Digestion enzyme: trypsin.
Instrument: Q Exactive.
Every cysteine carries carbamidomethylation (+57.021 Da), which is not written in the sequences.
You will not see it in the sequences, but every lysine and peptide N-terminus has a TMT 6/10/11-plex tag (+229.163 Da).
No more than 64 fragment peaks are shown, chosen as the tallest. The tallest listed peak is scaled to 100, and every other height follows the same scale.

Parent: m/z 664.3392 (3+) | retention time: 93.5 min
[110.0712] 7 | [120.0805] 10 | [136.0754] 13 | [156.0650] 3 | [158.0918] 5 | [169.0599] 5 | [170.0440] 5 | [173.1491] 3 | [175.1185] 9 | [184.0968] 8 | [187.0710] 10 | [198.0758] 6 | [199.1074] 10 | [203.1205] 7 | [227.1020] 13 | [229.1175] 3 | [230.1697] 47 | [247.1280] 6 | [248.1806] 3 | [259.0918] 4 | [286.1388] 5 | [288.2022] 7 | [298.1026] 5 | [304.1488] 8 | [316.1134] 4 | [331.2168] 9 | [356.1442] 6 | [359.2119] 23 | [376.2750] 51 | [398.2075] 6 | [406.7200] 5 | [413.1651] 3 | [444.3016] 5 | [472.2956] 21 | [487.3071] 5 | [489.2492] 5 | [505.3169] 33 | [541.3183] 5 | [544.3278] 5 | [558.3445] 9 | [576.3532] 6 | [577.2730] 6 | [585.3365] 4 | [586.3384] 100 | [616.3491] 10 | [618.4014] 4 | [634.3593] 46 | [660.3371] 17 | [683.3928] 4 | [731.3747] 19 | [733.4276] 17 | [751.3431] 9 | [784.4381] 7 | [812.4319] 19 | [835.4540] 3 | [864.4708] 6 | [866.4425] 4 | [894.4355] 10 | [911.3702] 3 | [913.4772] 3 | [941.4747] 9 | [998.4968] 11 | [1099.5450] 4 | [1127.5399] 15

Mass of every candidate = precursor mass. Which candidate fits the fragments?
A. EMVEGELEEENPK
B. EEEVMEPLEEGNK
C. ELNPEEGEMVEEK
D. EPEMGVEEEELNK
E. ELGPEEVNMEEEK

Chosen: C (ELNPEEGEMVEEK). A count of matched b and y ions gives 2 for A, 2 for B, 13 for C, 2 for D and 6 for E.

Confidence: 99%
Fragment ions: 376.2750 (y1), 505.3169 (y2), 634.3593 (y3), 733.4276 (y4), 864.4708 (y5), 359.2119 (b1), 472.2956 (b2), 586.3384 (b3), 683.3928 (b4), 812.4319 (b5), 941.4747 (b6), 998.4968 (b7), 1127.5399 (b8), 487.3071 (y2-18), 616.3491 (y3-18), 331.2168 (a1), 444.3016 (a2), 558.3445 (a3), 784.4381 (a5), 913.4772 (a6), 1099.5450 (a8), 169.0599 (int. EG-18), 187.0710 (int. EG), 199.1074 (int. PE-28), 227.1020 (int. PE), 229.1175 (int. VE), 259.0918 (int. EE), 298.1026 (int. EEG-18), 316.1134 (int. EEG), 356.1442 (int. PEE), 413.1651 (int. PEEG), 230.1697 (cleaved tag)